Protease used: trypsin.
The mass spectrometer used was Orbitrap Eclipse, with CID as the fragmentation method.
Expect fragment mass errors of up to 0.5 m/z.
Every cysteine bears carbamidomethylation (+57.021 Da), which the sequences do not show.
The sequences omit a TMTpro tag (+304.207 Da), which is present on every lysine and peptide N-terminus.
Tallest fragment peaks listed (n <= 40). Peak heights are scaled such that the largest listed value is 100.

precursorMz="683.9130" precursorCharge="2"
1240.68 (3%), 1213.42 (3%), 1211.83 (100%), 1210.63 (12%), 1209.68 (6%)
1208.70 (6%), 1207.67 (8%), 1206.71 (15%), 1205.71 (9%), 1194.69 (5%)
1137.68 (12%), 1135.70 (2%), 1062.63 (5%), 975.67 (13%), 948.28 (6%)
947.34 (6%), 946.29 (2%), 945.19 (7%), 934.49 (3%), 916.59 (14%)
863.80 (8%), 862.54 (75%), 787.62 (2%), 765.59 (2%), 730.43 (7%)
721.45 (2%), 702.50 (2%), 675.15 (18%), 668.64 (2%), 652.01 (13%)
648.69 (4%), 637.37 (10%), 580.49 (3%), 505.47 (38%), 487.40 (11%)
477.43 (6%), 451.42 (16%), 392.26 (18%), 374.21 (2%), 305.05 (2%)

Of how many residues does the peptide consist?
A total of 7 residues.

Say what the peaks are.
392.26 → b1
451.42 → y1
477.43 → a2
487.40 → b2-H2O
505.47 → b2
580.49 → y2
637.37 → y3
675.15 → prec-H2O^2
702.50 → a4
730.43 → b4
765.59 → y4
787.62 → b5
862.54 → y5
916.59 → b6
975.67 → y6

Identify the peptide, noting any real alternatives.
1) SLPQGEK, 99%

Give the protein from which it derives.
Glutamine synthetase (Glul, P15105), residues 19 to 25; the same sequence is also encoded elsewhere (other genes: 2).